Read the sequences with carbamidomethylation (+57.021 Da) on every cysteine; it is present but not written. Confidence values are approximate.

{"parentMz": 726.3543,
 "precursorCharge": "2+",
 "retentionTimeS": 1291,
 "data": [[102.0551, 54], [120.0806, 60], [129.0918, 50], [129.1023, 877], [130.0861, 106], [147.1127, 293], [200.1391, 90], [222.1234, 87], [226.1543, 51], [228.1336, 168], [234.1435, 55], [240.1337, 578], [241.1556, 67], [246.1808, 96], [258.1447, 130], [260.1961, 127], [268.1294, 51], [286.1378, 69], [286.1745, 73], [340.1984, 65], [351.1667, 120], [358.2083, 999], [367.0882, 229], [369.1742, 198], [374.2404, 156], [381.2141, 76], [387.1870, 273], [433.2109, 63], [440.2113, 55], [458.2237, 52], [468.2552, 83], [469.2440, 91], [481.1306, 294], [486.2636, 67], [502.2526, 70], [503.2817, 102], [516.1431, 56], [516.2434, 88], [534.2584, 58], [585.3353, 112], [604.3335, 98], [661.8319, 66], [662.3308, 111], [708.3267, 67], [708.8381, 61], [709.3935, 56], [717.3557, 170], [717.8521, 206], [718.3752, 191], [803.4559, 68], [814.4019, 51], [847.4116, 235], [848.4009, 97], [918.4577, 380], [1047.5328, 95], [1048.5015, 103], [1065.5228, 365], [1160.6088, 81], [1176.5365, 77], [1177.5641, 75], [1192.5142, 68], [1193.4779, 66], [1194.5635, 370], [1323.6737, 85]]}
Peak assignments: 129.1023 (y1-H2O), 240.1337 (b2-H2O), 918.4577 (y8), 1194.5635 (y10), 1065.5228 (y9), 147.1127 (y1), 387.1870 (b3), 847.4116 (y7), 717.8521 (p-H2O²⁺+i), 369.1742 (b3-H2O), 718.3752 (y6), 717.3557 (p-H2O²⁺), 228.1336 (NL internal), 374.2404 (y3), 258.1447 (b2), 260.1961 (y2), 130.0861 (y1-NH3), 1048.5015 (y9-NH3), 503.2817 (y4), 604.3335 (y5), 200.1391 (NL-CO internal), 516.2434 (b4-H2O), 1192.5142 (b10), 661.8319 (y11²⁺), 120.0806 (immonium F), 534.2584 (b4), 102.0551 (a1), 458.2237 (TENL internal)
Proposed peptide: EKEFAENTENLK
Posterior probability: 0.99
Competing matches: none
Modifications: none; Formula: C62H98N16O24; Monoisotopic mass: 1450.6940 Da; Precursor error: +0.0 ppm; Cleavages seen: 11 of 11; Order not shown by the fragments: none

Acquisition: Sample conditions: run type: standard. Precursor fragmentation: HCD. Source: synthetic peptides.